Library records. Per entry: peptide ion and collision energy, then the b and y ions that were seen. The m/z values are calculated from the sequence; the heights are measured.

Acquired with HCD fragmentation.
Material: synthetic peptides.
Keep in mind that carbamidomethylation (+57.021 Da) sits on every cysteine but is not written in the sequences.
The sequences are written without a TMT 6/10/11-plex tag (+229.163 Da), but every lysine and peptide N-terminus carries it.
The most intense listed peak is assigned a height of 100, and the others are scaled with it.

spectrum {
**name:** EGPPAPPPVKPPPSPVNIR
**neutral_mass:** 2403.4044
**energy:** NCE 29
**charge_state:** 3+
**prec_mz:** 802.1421
No.	m/z	I %	ion
1	175.1190	6.00	y1
2	288.2030	1.00	y2
3	359.2128	16.00	b1
4	391.7296	1.00	y7++
5	416.2343	16.00	b2
6	440.2560	8.00	y8++
7	488.7823	8.00	y9++
8	513.2870	9.00	b3
9	598.3671	4.00	y5
10	610.3398	1.00	b4
11	667.4113	14.00	y10++
12	681.3769	60.99	b5
13	685.3992	1.00	y6
14	714.9344	93.02	b10++
15	763.4608	4.00	b11++
16	765.4719	7.00	y12++
17	778.4297	4.00	b6
18	782.4519	9.00	y7
19	813.9983	13.00	y13++
20	862.5247	39.99	y14++
21	879.5047	18.99	y8
22	898.0432	2.00	y15++
23	904.0295	3.00	b14++
24	946.5696	4.00	y16++
25	976.5574	100.00	y9
26	995.0960	8.00	y17++
27	1002.0901	1.00	b16++
28	1023.6067	5.00	y18++
29	1059.1116	2.00	b17++
30	1071.6036	7.00	b9
31	1115.6537	3.00	b18++
32	1333.8153	7.00	y10
33	1428.8615	5.00	b10
34	1432.8838	3.00	y11
35	1529.9365	11.00	y12
36	1626.9893	8.00	y13
37	1724.0420	5.00	y14
}

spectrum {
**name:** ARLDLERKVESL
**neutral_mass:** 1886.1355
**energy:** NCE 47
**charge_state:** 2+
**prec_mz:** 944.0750
No.	m/z	I %	ion
1	132.1019	2.56	y1
2	301.2073	56.40	b1
3	457.3084	46.14	b2
4	542.3273	5.13	b7++
5	545.3269	6.41	y7++
6	570.3925	25.63	b3
7	685.4194	100.00	b4
8	798.5035	7.69	b5
9	804.5028	19.23	y5
10	835.0117	5.13	b10++
11	878.5277	5.13	b11++
12	927.5461	25.63	b6
13	960.6039	15.38	y6
14	1083.6472	8.97	b7
15	1089.6465	16.66	y7
16	1202.7306	21.79	y8
}

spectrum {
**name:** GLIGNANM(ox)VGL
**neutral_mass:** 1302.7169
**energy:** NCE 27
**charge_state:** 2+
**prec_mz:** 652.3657
No.	m/z	I %	ion
1	132.1019	8.34	y1
2	189.1234	25.00	y2
3	288.1918	41.66	y3
4	400.2757	25.00	b2
5	513.3598	58.34	b3
6	570.3813	8.34	b4
7	684.4242	50.00	b5
8	755.4613	58.34	b6
9	869.5042	83.32	b7
10	1016.5396	100.00	b8
11	1017.5397	41.66	y10
}

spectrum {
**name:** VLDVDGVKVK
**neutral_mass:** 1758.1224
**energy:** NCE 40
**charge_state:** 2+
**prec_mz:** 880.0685
No.	m/z	I %	ion
1	329.2386	83.98	b1
2	376.2757	77.98	y1
3	442.3227	33.01	b2
4	475.3441	34.01	y2
5	494.8496	39.99	y5++
6	557.3496	100.00	b3
7	601.8973	10.00	y7++
8	642.9000	8.00	b8++
9	656.4180	9.00	b4
10	771.4450	60.01	b5
11	828.4664	24.00	b6
12	832.6021	36.01	y3
13	927.5349	23.00	b7
14	988.6919	73.00	y5
15	1103.7189	23.00	y6
16	1202.7872	25.00	y7
17	1284.7927	14.00	b8
18	1317.8142	13.00	y8
19	1383.8612	8.00	b9
20	1430.8983	14.00	y9
}

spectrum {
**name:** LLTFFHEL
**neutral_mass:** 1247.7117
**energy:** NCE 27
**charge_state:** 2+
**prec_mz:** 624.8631
No.	m/z	I %	ion
1	261.1445	2.00	y2
2	343.2543	2.00	b1
3	398.2034	16.00	y3
4	456.3383	2.00	b2
5	494.7945	58.98	b6++
6	557.3860	3.00	b3
7	559.3158	100.00	b7++
8	704.4544	12.00	b4
9	851.5228	37.01	b5
10	988.5817	4.00	b6
}

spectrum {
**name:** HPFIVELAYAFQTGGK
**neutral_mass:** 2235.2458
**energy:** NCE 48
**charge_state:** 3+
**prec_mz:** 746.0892
No.	m/z	I %	ion
1	217.1522	2.00	y2++
2	232.6446	4.00	b2++
3	306.1788	68.02	b3++
4	362.7208	91.99	b4++
5	367.2291	100.00	b1
6	376.2757	25.00	y1
7	412.2550	37.99	b5++
8	433.2972	18.99	y2
9	464.2819	7.00	b2
10	476.7763	62.01	b6++
11	490.3187	52.00	y3
12	533.3184	7.00	b7++
13	586.3191	5.00	y9++
14	591.3663	37.99	y4
15	611.3503	56.01	b3
16	719.4249	7.00	y5
17	724.4344	45.00	b4
18	823.5027	18.01	b5
19	866.4933	6.00	y6
20	952.5453	30.00	b6
21	1065.6294	4.00	b7
22	1136.6665	3.00	b8
}

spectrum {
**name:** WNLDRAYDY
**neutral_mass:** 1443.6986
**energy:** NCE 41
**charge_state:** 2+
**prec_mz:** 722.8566
No.	m/z	I %	ion
1	182.0812	20.00	y1
2	297.1081	18.01	y2
3	416.2495	37.99	b1
4	457.7559	35.01	b5++
5	493.2745	8.00	b6++
6	530.2924	93.99	b2
7	574.8062	10.00	b7++
8	632.3196	31.01	b8++
9	643.3765	43.99	b3
10	687.3097	60.01	y5
11	758.4034	100.00	b4
12	802.3366	6.00	y6
13	915.4207	9.00	y7
14	1029.4636	14.00	y8
}